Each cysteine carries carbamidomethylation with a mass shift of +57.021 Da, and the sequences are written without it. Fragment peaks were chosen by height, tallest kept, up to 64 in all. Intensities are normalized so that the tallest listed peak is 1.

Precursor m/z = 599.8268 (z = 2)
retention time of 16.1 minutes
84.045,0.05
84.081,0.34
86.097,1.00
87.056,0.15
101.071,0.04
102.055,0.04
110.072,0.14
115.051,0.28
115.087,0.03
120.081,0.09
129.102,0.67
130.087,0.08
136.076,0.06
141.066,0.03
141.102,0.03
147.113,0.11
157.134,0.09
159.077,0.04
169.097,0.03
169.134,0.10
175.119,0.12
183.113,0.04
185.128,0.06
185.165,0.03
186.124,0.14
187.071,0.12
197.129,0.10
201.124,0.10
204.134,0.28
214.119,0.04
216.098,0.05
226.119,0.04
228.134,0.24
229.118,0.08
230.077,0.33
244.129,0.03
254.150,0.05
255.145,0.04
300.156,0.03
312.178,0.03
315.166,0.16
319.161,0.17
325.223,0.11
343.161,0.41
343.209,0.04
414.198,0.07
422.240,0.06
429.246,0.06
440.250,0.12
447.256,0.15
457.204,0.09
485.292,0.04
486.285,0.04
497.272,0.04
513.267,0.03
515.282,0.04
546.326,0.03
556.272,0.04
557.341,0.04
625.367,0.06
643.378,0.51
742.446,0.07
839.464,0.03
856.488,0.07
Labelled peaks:
| m/z | ion |
|---|---|
| 86.097 | imm. L/I |
| 129.102 | y1-H2O |
| 643.378 | y6 |
| 343.161 | b3 |
| 84.081 | imm. K-NH3 |
| 230.077 | b2 |
| 204.134 | y2 |
| 115.051 | b1 |
| 228.134 | internal-LN |
| 319.161 | y3 |
| 315.166 | a3 |
| 447.256 | y4 |
| 87.056 | a1 |
| 186.124 | y2-H2O |
| 440.250 | internal-PVKD |
| 325.223 | internal-PVK |
| 147.113 | y1 |
| 201.124 | internal-DL-CO |
| 169.134 | internal-VP-CO |
| 197.129 | internal-VP |
| 457.204 | b4 |
| 130.087 | y1-NH3 |
| 229.118 | internal-DL |
| 742.446 | y7 |
| 856.488 | y8 |
| 625.367 | y6-H2O |
| 429.246 | y4-H2O |
| 214.119 | internal-NV |
| 556.272 | b5 |
| 485.292 | y9 2+ |
| 497.272 | internal-PVKDG |
| 546.326 | y5 |
| 839.464 | y8-NH3 |
| 244.129 | internal-KD |
Putative peptide: [+43.0058]-ADLNVPVKDGK (fairly confident)
Formula: C51H87N15O18 | Precursor error: +3.1 ppm | Matched intensity: 80% | Bond coverage: 10 of 10 | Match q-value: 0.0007 | From protein: Phosphoglycerate kinase (pgk, A0ABD4QZ19) | Order not shown by the fragments: none

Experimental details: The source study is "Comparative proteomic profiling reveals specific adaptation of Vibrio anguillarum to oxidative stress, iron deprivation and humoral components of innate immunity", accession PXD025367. Origin (species): Vibrio anguillarum. Digested with trypsin. Mass spectrometer Q Exactive, fragmentation HCD.